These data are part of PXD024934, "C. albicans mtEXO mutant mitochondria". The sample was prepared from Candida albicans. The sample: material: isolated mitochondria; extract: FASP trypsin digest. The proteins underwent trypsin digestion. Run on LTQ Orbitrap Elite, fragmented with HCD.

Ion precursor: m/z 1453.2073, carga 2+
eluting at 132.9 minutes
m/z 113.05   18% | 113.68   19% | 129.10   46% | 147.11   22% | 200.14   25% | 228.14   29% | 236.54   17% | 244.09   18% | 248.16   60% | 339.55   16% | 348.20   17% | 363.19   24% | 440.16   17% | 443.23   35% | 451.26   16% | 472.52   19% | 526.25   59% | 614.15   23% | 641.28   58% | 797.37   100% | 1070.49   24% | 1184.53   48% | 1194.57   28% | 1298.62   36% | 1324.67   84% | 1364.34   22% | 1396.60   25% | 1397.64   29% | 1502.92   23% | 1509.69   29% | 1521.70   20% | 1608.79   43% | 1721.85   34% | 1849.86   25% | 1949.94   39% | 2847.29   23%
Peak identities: 147.11 -> y1 | 248.16 -> y2 | 363.19 -> y3 | 526.25 -> y4 | 641.28 -> y5 | 797.37 -> y7 | 1070.49 -> y9 | 1184.53 -> y10 | 228.14 -> b2 | 443.23 -> b4 | 1194.57 -> b11 | 1608.79 -> b15 | 129.10 -> y1-H2O | 200.14 -> a2
Potential peptides:
#1 NLQSIEDSVAHSDIVINC(+57.02)IGVDYDTK | 99%
Modifications: carbamidomethylation on C18 | Chemical formula: C123H197N33O46S | Error: +6.5 ppm | Cleavages seen: 12 of 25 | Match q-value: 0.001 | Organism: Candida albicans | Neutral mass: 2904.400 Da